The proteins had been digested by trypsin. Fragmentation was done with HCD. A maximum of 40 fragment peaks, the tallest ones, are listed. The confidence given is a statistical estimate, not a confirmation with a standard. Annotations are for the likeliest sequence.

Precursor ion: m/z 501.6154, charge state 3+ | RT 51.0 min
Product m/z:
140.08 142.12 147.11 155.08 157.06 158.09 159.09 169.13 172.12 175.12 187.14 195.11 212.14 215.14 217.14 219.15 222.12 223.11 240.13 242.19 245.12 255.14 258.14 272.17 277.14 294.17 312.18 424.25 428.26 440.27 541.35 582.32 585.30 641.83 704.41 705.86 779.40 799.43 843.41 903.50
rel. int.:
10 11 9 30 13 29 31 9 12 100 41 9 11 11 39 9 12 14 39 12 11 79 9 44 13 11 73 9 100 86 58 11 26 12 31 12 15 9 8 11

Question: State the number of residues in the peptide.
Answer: Number of residues: 13.

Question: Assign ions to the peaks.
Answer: y1 +R = 175.12, y2 +P = 272.17, y4 +GV = 428.26, y5 +L = 541.35, y6 +Y = 704.41, y8 +AQ = 903.50, b2 +LT = 215.14, b7 = 799.43, y1-17 = 158.09, y2-17 = 255.14, b5-18 = 582.32, a2 = 187.14, internal-EK-18 = 240.13, internal-EK = 258.14

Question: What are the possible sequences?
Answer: LTEKQAQYLGVPR (very high)

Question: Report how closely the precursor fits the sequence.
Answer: The m/z should be 501.6157 in theory, so the error is -0.6 ppm.

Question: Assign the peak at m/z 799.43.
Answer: The annotation at m/z 799.43 is b7, which stands for the first 7 residues (LTEKQAQ), charge 1+.

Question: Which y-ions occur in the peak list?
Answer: y1, y2, y4, y5, y6 and y8.